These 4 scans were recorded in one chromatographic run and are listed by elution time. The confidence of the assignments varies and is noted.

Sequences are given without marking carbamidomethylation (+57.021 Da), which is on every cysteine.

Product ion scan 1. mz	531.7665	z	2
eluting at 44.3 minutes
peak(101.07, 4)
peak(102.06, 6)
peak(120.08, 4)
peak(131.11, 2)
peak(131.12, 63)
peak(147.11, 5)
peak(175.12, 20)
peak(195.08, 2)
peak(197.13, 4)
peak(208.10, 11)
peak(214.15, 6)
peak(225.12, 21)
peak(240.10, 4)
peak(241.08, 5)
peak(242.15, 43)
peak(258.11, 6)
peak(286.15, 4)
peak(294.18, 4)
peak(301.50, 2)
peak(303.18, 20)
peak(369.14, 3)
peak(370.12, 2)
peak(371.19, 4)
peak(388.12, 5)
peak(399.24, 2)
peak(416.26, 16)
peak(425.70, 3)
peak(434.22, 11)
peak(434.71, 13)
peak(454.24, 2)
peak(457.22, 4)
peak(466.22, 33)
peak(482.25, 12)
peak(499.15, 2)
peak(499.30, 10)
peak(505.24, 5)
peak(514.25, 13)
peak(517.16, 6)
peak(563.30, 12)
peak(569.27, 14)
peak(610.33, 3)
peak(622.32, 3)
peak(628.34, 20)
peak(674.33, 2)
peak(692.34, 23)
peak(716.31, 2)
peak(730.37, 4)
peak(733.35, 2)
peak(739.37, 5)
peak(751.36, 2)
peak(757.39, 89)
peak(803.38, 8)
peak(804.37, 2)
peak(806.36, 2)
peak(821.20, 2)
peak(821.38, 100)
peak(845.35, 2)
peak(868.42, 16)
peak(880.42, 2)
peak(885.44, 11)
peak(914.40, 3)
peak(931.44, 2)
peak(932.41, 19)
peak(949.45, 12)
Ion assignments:
imm Q: 101.07
imm E: 102.06
y_1: 175.12
a_2: 214.15
b_2-17: 225.12
int QE-18: 240.10
b_2: 242.15
int QE: 258.11
y_2-17: 286.15
y_2: 303.18
b_3: 371.19
y_3-17: 399.24
y_3: 416.26
y_7-18(2+): 466.22
y_4-64: 499.30
y_4: 563.30
y_5-64: 628.34
y_5-18: 674.33
y_5: 692.34
y_6-64: 757.39
y_6: 821.38
y_7-64: 885.44
y_7-18: 931.44
y_7-17: 932.41
y_7: 949.45
Best match: LQEEM[Oxidation]LQR, probability 99%
Theoretical neutral mass: 1061.5175 Da
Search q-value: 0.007
Likely also present: RPAEDM[Oxidation]EEEQAFK, 3+, precursor 532.57. Ions: y_1 147.11, y_2 294.18, b_4 454.24, b_5 569.27, y_5 622.32, b_6 716.31, y_6 751.36, b_7 845.35

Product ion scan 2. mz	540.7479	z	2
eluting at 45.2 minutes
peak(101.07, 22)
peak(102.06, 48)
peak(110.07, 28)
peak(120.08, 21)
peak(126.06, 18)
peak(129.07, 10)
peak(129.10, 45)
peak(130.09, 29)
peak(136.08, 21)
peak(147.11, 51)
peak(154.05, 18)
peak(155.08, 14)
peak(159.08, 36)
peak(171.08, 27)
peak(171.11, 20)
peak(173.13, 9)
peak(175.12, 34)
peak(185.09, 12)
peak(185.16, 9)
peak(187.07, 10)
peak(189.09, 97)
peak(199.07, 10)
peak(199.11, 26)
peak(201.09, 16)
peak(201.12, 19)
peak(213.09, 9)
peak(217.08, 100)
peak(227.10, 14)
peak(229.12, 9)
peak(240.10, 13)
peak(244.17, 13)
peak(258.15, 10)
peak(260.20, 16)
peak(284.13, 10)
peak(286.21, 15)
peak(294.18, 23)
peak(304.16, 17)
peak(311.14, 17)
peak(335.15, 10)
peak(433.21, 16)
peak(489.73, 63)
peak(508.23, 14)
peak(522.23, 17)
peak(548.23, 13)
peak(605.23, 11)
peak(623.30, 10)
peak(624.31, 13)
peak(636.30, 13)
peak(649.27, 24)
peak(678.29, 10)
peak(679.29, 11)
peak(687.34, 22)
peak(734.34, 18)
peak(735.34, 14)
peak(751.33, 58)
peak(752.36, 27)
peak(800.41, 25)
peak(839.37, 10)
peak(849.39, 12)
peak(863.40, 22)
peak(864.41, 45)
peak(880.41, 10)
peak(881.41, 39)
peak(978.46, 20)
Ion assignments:
imm E: 102.06
y_1-18: 129.10
y_1-17: 130.09
y_1: 147.11
a_2: 189.09
b_2-18: 199.07
b_2: 217.08
y_2: 260.20
y_5: 636.30
y_6-64: 687.34
y_6: 751.33
y_7-64: 800.41
y_7: 864.41
Best match: SEIDM[Oxidation]NDIK, probability 90%
Theoretical neutral mass: 1079.4805 Da
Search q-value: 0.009

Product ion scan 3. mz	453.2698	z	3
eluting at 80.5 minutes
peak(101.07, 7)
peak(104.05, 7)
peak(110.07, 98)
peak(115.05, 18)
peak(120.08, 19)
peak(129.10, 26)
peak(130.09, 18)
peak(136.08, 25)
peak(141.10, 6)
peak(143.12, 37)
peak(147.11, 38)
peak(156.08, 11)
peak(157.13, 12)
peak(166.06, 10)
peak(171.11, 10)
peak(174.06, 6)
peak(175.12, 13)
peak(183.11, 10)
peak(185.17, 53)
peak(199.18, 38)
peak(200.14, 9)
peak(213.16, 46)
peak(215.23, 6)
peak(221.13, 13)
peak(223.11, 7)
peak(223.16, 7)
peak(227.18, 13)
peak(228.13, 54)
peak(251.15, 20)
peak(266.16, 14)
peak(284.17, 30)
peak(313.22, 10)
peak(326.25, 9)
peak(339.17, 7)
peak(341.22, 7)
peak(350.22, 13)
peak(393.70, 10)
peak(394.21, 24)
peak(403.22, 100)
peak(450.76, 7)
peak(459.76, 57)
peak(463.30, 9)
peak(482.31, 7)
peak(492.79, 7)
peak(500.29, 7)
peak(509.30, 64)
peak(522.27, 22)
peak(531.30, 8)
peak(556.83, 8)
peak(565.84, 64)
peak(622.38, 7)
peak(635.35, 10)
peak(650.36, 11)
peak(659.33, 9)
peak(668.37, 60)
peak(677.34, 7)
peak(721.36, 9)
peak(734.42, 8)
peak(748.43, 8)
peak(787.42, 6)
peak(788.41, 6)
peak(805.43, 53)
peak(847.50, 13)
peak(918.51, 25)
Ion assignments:
imm H: 110.07
b_2: 115.05
y_1-18: 129.10
y_1-17: 130.09
int GL-28: 143.12
y_1: 147.11
int GL: 171.11
int IV-28: 185.17
int LI-28: 199.18
a_3: 200.14
int IV: 213.16
int IH-28: 223.16
int LI: 227.18
b_3: 228.13
int IH: 251.15
y_2-18: 266.16
y_2: 284.17
a_4: 313.22
int LIV: 326.25
b_4: 341.22
int VIH: 350.22
y_7-18(2+): 394.21
y_7(2+): 403.22
y_8-18(2+): 450.76
y_8(2+): 459.76
int IVIH: 463.30
y_4: 482.31
y_9-18(2+): 500.29
y_9(2+): 509.30
y_10-18(2+): 556.83
y_10(2+): 565.84
y_11(2+): 622.38
y_6-18: 650.36
y_6: 668.37
y_7-18: 787.42
y_7-17: 788.41
y_7: 805.43
y_8: 918.51
Best match: GGLIVIHGEVVHK, probability 99%
Theoretical neutral mass: 1356.7878 Da
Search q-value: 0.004
Taxon: Gallus gallus

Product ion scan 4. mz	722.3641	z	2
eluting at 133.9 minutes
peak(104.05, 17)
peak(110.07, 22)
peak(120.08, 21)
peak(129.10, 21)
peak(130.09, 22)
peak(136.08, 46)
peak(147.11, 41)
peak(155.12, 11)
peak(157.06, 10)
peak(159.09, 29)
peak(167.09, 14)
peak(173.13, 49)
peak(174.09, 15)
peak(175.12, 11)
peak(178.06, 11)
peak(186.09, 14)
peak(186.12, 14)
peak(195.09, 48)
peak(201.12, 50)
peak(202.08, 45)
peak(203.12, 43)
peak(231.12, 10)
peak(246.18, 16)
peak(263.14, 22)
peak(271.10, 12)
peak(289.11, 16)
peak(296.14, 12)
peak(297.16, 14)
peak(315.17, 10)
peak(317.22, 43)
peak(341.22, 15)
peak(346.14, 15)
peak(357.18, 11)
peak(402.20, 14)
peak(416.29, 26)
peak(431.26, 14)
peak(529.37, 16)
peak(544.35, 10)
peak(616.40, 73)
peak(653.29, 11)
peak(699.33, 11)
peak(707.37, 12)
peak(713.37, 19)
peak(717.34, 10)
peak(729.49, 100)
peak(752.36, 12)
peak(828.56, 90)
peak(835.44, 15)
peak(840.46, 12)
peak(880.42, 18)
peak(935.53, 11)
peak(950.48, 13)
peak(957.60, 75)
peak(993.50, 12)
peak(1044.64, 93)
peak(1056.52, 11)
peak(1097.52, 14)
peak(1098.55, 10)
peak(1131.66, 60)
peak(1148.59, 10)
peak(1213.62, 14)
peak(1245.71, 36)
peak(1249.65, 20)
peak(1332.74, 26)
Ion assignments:
imm M: 104.05
y_1-18: 129.10
y_1-17: 130.09
imm Y: 136.08
y_1: 147.11
a_2: 203.12
b_2: 231.12
b_3: 346.14
y_4: 431.26
y_5: 544.35
prec-18(2+): 713.37
y_8: 935.53
y_10: 1213.62
Best match: MVDYYEVLGVQK, probability 80%

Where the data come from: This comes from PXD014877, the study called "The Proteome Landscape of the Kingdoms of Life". Conditions of this sample: organism: Gallus gallus; fraction: high-pH fraction 7. Digestion of the proteins employed trypsin. Peptides were fragmented with HCD and the spectra were recorded on Q Exactive.